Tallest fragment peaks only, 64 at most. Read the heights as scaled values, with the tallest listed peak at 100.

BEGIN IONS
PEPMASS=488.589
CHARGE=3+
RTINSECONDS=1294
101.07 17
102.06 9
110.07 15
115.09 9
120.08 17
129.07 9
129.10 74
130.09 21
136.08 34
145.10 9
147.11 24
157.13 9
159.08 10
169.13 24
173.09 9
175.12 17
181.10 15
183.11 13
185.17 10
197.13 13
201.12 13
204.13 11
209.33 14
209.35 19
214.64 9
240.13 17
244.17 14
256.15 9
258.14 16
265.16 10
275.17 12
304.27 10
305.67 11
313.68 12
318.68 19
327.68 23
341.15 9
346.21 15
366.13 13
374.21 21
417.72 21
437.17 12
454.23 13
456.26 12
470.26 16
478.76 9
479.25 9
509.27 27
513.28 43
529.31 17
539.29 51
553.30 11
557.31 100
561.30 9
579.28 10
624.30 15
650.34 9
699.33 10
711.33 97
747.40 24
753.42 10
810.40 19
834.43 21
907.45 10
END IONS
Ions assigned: 101.07 (imm(Q)) | 129.10 (y1-H2O+) | 130.09 (y1-NH3+) | 136.08 (imm(Y)) | 145.10 (AT-CO internal) | 147.11 (y1+) | 169.13 (PV-CO internal) | 173.09 (AT internal) | 197.13 (PV internal) | 258.14 (y2-NH3+) | 275.17 (y2+) | 318.68 (b6-H2O++) | 327.68 (b6++) | 346.21 (y3+) | 366.13 (SDY internal) | 437.17 (SDYA internal) | 454.23 (y8++) | 456.26 (b4+) | 509.27 (y4+) | 529.31 (a5+) | 539.29 (b5-H2O+) | 557.31 (b5+) | 624.30 (y5+) | 711.33 (y6+) | 753.42 (b7+) | 810.40 (y7+) | 907.45 (y8+)
Best hit: LRDATPVSDYAQK
Probability: 0.99
Mods: none
Molecular formula: C63H102N18O22
Share of listed intensity explained: 58%
Backbone bonds with an ion: 9 of 12
From protein: cysteine--tRNA ligase (TGGT1_299810, S7UGP2)
Position in protein: 588-600
Species: Toxoplasma gondii
Order not shown by the fragments: L1-A4

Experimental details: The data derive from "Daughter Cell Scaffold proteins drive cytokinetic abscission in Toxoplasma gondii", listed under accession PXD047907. Sample: Toxoplasma gondii GT1. Tachyzoite lysates immunoprecipitated with anti-HA (Protein A beads); inputs urea/trypsin digested, IPs digested with iST kit (Trypsin/LysC); nanoLC C18 90 min gradient on Q Exactive HF, DDA top20 HCD. Digestion of the proteins employed trypsin.